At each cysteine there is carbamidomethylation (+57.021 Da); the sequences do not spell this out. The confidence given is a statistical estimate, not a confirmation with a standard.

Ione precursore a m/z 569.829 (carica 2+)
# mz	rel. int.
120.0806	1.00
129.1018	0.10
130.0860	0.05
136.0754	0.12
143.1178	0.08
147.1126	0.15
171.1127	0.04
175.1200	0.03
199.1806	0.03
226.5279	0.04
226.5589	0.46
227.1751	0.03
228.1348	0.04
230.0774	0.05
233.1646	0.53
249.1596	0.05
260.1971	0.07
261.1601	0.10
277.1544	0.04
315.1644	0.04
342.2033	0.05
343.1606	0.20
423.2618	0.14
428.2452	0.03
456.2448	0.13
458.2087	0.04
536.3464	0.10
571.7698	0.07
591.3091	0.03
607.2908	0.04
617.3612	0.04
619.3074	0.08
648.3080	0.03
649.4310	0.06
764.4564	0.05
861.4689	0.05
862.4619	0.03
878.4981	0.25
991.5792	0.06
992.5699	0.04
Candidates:
- FLNDIIYIK (99%)
Mods: none; Chemical formula: C56H87N11O14; Matched intensity: 76%; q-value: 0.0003; Species: Fervidobacterium changbaicum
Ions assigned: 120.0806 is Imm-F; 233.1646 is a2; 878.4981 is y7; 343.1606 is LND internal; 147.1126 is y1; 423.2618 is y3; 456.2448 is LNDI internal; 136.0754 is Imm-Y; 536.3464 is y4; 129.1018 is y1-H2O; 261.1601 is b2; 260.1971 is y2; 991.5792 is y8; 649.4310 is y5; 249.1596 is IY-CO internal; 861.4689 is y7-NH3; 230.0774 is ND internal; 342.2033 is DII internal; 130.0860 is y1-NH3; 764.4564 is y6; 228.1348 is LN internal; 277.1544 is IY internal; 227.1751 is II internal; 199.1806 is II-CO internal

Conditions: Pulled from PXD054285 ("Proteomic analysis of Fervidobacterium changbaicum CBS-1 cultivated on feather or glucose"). Species sampled: Fervidobacterium changbaicum. The enzyme used for digestion was trypsin. Spectra from Orbitrap Exploris 480.